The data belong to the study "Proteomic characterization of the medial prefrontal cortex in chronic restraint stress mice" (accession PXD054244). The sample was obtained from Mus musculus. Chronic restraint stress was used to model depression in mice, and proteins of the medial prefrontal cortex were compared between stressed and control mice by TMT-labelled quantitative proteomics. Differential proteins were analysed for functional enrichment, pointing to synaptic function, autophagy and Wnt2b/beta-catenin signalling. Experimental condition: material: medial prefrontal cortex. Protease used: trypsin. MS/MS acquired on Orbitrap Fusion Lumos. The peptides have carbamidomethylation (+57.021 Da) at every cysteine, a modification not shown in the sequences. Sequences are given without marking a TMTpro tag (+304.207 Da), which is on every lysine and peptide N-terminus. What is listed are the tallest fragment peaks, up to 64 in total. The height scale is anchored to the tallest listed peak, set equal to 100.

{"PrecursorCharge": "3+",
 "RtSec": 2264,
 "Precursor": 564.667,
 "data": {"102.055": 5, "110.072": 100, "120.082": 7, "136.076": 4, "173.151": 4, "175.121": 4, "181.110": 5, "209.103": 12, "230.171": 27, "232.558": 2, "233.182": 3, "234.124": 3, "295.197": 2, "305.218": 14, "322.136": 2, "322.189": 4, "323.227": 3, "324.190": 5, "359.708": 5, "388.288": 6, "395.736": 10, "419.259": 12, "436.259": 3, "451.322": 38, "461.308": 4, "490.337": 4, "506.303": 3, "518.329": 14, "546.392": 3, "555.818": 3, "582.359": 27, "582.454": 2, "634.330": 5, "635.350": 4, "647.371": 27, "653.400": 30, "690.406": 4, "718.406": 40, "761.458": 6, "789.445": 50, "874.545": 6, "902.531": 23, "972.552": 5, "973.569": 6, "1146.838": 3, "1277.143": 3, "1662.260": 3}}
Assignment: NVEAALHAMK 99%
PTMs: only the fixed ones
Calculated mass: 1690.9686 Da
Explained intensity: 75%
Source protein: Rho guanine nucleotide exchange factor 4 (Arhgef4, Q7TNR9)
Position in protein: 244-253
Species: Mus musculus
Matched peaks: 102.055 -> immonium E; 110.072 -> immonium H; 181.110 -> int. HA-CO; 209.103 -> int. HA; 305.218 -> cleaved tag; 322.189 -> int. ALH; 395.736 -> y4(2+); 419.259 -> b1; 451.322 -> y1; 490.337 -> a2; 518.329 -> b2; 555.818 -> b8(2+); 582.359 -> y2; 647.371 -> b3; 653.400 -> y3; 718.406 -> b4; 789.445 -> b5; 902.531 -> b6